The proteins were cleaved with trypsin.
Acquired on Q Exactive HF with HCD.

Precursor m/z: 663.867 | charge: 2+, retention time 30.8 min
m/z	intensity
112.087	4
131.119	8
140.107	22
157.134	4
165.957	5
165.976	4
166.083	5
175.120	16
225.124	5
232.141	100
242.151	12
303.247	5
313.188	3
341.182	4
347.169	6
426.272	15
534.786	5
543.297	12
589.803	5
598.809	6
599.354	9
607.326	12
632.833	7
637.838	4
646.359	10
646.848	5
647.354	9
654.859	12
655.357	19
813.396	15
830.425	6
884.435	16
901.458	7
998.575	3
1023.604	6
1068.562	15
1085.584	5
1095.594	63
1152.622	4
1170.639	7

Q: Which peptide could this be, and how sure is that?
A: IQK[Propionyl]AGGNVRDGR
How sure: 90%
Not ruled out: none

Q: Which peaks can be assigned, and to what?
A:
* 232.141 = y(2)+
* 1095.594 = b(10)+
* 655.357 = precursor-NH3++
* 175.120 = y(1)+
* 884.435 = y(9)-NH3+
* 813.396 = y(8)-NH3+
* 1068.562 = y(10)-NH3+
* 426.272 = b(3)+
* 543.297 = y(10)++
* 242.151 = b(2)+
* 607.326 = y(11)++
* 654.859 = precursor-H2O++
* 901.458 = y(9)+
* 347.169 = y(3)+
* 830.425 = y(8)+
* 598.809 = y(11)-NH3++
* 1085.584 = y(10)+
* 225.124 = b(2)-NH3+
* 534.786 = y(10)-NH3++
* 112.087 = immonium R-NH3
* 1152.622 = b(11)+
* 313.188 = int(QK[Propionyl])

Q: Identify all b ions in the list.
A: b2, b3, b10 and b11.

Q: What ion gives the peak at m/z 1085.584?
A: The annotation at m/z 1085.584 is y(10)+, which stands for the last 10 residues (KAGGNVRDGR), charge 1+.